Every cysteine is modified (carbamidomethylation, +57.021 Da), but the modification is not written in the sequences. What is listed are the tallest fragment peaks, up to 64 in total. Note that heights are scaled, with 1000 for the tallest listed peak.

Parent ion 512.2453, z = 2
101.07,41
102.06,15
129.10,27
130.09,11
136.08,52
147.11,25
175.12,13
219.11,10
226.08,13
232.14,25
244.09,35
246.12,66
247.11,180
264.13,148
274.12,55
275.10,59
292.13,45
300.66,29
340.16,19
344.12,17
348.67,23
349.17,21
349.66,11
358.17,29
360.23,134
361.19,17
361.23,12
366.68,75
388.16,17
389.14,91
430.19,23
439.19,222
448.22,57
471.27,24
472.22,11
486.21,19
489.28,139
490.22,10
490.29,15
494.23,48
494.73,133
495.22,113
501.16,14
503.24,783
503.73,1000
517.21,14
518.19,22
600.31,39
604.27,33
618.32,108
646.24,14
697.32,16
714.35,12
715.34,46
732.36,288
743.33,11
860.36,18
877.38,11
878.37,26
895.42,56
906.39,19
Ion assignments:
y1 +K	147.11
y3 +GR	360.23
y4 +E	489.28
y5 +E	618.32
y6 +N	732.36
y6++	366.68
y7 +Y	895.42
y7++	448.22
b2 +QY	292.13
b7	877.38
b7++	439.19
y1-H2O	129.10
y1-NH3	130.09
y4-H2O	471.27
y5-H2O	600.31
y5-H2O++	300.66
y6-H2O	714.35
y6-NH3	715.34
y6-NH3++	358.17
b2-H2O	274.12
b2-NH3	275.10
b3-H2O	388.16
b3-NH3	389.14
b4-H2O	517.21
b4-NH3	518.19
b5-H2O	646.24
b7-H2O++	430.19
a1	101.07
a2	264.13
parent-H2O++	503.24
parent-NH3++	503.73
internal NE-H2O	226.08
internal NE	244.09
internal EEGR	472.22
imm(E)	102.06
imm(Y)	136.08
Candidate: QYNEEGRK
Estimated confidence: confident
Modified residues: none; Formula: C42H66N14O16; Calculated monoisotopic mass: 1022.4781 Da; Mass error: -2.0 ppm; Explained intensity: 81%; Bond coverage: 6 of 7; Source protein: Heterogeneous nuclear ribonucleoprotein U-like protein 1 (HNRNPUL1, Q9BUJ2); Precursor neutral mass: 1022.476 Da; Order not fixed by the main ion series: G6-R7

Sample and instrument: The sample under study is from Homo sapiens. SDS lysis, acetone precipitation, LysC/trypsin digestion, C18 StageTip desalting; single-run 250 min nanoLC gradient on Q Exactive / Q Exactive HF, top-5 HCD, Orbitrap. The sample: material: cell line; strain: 59M. The protease used was trypsin. Fragmentation mode: HCD.